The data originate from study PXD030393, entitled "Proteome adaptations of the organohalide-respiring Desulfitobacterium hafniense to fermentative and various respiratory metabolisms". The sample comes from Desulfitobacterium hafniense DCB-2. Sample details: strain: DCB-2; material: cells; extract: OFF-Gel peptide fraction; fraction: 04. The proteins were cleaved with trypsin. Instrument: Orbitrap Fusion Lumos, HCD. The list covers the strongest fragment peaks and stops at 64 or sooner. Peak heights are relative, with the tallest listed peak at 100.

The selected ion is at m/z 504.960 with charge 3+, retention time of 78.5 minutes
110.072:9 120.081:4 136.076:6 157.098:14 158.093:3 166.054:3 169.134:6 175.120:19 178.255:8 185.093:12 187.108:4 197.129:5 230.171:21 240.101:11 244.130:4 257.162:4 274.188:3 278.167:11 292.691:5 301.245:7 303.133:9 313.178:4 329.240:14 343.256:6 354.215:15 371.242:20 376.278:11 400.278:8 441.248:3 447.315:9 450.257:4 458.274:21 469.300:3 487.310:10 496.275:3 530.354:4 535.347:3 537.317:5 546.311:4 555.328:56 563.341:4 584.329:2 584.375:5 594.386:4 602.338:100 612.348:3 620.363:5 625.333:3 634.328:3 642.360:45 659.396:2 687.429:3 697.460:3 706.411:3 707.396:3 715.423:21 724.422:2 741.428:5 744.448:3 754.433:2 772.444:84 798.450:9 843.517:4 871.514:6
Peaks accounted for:
y1	175.120
y2	274.188
y3	371.242
y4	458.274
y5	555.328
y5^2	278.167
y6	642.360
y7	741.428
y8	798.450
b1	329.240
b2	400.278
b3	487.310
b4	602.338
b5	715.423
b6	772.444
b7	871.514
y1-NH3	158.093
y2-NH3	257.162
y3-NH3	354.215
y4-NH3	441.248
y5-H2O	537.317
y6-NH3	625.333
b3-H2O	469.300
b4-H2O	584.329
b6-H2O	754.433
a1	301.245
a5	687.429
a6	744.448
a7	843.517
int(GV)	157.098
int(PV-CO)	169.134
int(SP)	185.093
int(VS)	187.108
int(PV)	197.129
int(GVS)	244.130
cleaved tag	230.171
Top hit: [TMT6plex]-VASDLGVSPSPVR - 0.99
Calculated monoisotopic mass: 1511.8510 Da | Protein match: Transcriptional regulator, GntR family (Dhaf_2044, B8FRU3) | Position in protein: 41-53 | Species: Desulfitobacterium hafniense | Precursor neutral mass: 1511.858 Da | Residues the ladder does not order: none